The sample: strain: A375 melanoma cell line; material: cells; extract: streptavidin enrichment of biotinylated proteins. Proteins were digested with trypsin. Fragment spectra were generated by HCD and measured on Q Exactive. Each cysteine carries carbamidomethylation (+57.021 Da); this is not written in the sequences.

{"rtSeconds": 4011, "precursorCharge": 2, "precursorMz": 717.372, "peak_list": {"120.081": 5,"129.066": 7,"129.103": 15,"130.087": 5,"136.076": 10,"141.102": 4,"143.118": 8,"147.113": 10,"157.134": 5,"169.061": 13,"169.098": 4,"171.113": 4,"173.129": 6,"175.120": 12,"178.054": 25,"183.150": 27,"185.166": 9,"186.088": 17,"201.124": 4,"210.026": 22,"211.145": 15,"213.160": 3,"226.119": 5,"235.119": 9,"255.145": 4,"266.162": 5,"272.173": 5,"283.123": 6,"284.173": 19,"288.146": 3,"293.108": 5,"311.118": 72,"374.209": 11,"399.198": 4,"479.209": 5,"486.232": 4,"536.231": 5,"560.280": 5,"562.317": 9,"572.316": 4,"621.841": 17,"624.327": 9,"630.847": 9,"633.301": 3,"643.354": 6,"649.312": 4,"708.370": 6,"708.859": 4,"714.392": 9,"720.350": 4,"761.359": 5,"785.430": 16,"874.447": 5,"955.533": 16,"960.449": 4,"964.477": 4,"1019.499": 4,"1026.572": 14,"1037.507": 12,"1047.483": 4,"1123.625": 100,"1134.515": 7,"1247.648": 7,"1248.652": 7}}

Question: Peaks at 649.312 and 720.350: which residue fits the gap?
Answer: Peak-to-peak difference 71.038; matches alanine (A), residue mass 71.037.

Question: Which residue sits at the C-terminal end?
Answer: That is arginine (R).

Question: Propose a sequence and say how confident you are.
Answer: (+42.01)-MHPAGLAAAAAGTPR
Chance of being right: 99%
Next best: -

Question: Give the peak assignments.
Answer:
129.066: internal AG
141.102: internal PA-CO
143.118: internal GL-CO
169.098: internal PA
171.113: internal GL
175.120: y1
226.119: internal PAG
235.119: internal HP
255.145: y2-NH3
272.173: y2
283.123: a2
293.108: b2-H2O
311.118: b2
479.209: b4
536.231: b5
562.317: y13++
572.316: y6
621.841: y14-H2O++
630.847: y14++
643.354: y7
649.312: b6
708.370: precursor-H2O++
708.859: precursor-NH3++
714.392: y8
720.350: b7
785.430: y9
955.533: y11
1026.572: y12
1123.625: y13

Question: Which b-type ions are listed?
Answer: b2, b4, b5, b6 and b7.

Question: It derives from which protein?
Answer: Protein YIF1B (YIF1B, Q5BJH7), residues 1 to 15.

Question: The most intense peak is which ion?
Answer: What appears at m/z 1123.625 is y13, namely the last 13 residues (PAGLAAAAAGTPR), charge 1+.